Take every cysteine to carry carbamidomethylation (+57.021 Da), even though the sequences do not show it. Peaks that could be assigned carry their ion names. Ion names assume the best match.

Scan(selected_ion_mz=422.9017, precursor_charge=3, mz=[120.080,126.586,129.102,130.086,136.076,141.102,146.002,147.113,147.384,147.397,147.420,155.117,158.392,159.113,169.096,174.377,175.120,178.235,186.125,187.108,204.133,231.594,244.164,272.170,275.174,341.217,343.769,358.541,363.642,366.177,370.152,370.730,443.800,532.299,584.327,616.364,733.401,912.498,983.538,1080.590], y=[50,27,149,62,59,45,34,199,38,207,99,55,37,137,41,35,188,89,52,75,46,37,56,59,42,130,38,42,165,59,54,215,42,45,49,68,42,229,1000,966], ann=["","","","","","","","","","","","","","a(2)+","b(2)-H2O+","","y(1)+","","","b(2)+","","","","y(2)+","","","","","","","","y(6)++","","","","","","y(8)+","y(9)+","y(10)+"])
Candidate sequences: {"VSPAGDNVVRPR": "99%"}
Modifications: none; Monoisotopic mass: 1265.6840 Da; Mass error: -0.6 ppm; Matched intensity: 57%; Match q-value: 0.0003; Stretches of unproven order: V1-S2, G5-D6, N7-R10

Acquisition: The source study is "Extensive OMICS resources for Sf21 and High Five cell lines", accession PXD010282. Species listed for the study: Spodoptera frugiperda and Trichoplusia ni. Experimental condition: strain: High Five; material: cells; extract: tryptic peptides, high pH reversed-phase prefractionated; method: MaxQuant Andromeda peak list, HCD FTMS. Proteins were subjected to digestion with trypsin. Multiply charged fragments may be listed at their singly charged m/z, since the data were charge-deconvoluted.